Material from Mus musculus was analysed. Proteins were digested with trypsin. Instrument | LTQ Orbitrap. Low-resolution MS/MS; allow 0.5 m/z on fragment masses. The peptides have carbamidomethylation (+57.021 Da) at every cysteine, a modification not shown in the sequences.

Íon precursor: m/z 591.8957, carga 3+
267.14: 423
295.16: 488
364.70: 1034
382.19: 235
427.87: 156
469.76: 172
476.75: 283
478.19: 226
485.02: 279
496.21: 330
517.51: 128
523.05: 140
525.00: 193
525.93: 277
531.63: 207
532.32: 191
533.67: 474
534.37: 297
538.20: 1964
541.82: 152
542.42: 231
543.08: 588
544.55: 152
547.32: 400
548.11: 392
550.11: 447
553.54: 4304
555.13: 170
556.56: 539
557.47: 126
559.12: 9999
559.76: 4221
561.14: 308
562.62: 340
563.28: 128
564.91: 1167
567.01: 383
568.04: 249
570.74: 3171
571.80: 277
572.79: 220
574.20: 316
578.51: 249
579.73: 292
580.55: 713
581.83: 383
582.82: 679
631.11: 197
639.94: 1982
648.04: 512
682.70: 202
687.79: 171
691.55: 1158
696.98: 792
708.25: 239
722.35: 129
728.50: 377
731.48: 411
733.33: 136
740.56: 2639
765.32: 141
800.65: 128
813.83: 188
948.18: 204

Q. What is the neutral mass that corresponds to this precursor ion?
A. First m/z − 1.00728, then × 3: 1772.665 Da.

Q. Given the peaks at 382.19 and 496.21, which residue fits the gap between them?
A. The peaks are 114.02 apart, matching asparagine (N) with residue mass 114.04.

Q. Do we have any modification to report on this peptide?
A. Yes, specifically oxidation on M1, phosphorylation on S9 and oxidation on M12.

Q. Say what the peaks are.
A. 267.14: a2, 364.70: y6++, 382.19: b3, 476.75: y8++, 478.19: b4-H2O, 496.21: b4, 533.67: y9++, 639.94: y11++, 691.55: y13-H3PO4++, 696.98: y12++, 708.25: b6, 728.50: y6, 740.56: y13++

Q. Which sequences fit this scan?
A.
1. M(+15.99)FSNPDNGS(+79.97)PAM(+15.99)THR | 99%

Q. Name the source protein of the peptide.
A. Electrogenic sodium bicarbonate cotransporter 1 (Slc4a4, O88343), residues 237 to 251.

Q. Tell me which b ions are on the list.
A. b3, b4 and b6.

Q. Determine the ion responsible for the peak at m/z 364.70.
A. The identity of the m/z 364.70 peak is y6++: the last 6 residues (PAMTHR), charge 2+.